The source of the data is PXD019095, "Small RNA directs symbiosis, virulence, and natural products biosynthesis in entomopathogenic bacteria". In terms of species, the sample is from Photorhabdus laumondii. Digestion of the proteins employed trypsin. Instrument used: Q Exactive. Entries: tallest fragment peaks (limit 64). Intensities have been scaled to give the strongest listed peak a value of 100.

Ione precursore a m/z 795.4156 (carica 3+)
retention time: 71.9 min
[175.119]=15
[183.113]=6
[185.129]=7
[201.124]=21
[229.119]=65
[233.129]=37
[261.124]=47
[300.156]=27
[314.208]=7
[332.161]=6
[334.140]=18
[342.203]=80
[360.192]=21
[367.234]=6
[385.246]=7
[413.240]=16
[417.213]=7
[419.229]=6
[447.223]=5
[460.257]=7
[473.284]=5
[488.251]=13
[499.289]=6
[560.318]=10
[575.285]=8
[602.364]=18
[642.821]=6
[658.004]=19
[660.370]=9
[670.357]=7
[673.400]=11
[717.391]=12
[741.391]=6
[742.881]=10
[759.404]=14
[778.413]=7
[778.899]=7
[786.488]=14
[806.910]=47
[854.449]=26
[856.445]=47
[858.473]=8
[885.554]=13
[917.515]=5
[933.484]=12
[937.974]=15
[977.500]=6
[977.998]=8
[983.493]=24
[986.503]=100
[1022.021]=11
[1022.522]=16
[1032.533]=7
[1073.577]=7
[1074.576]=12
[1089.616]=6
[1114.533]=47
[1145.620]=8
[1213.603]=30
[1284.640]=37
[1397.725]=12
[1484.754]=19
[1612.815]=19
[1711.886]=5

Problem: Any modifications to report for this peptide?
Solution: No modifications to list.

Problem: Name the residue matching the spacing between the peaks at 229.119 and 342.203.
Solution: A residue mass of 113.084, that of leucine or isoleucine (L/I), matches the observed gap of 113.084.

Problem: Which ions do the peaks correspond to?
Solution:
- 175.119: y(1)
- 602.364: y(5)
- 717.391: y(6)
- 854.449: y(7)
- 983.493: y(8)
- 1114.533: y(9)
- 1213.603: y(10)
- 1284.640: y(11)
- 642.821: y(11) 2+
- 1397.725: y(12)
- 1484.754: y(13)
- 742.881: y(13) 2+
- 1612.815: y(15)
- 806.910: y(15) 2+
- 1711.886: y(16)
- 856.445: y(16) 2+
- 937.974: y(17) 2+
- 986.503: y(18) 2+
- 1022.021: y(19) 2+
- 229.119: b(2)
- 342.203: b(3)
- 413.240: b(4)
- 977.500: y(18)-H2O 2+
- 977.998: y(18)-NH3 2+
- 201.124: a(2)
- 314.208: a(3)
- 385.246: a(4)
- 185.129: internal LA
- 233.129: internal PY-CO
- 261.124: internal PY
- 300.156: internal DLA
- 332.161: internal APY
- 360.192: internal PYV
- 417.213: internal PYVG
- 488.251: internal PYVGA
- 575.285: internal PYVGAS
- 1022.522: y(19) 2+ 13C

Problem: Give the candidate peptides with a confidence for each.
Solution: IDLAPYVGASLAVMEHDTQVVR - 0.99

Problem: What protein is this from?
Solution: Urease accessory protein UreG (ureG, Q7N4Y4), residues 153 to 174.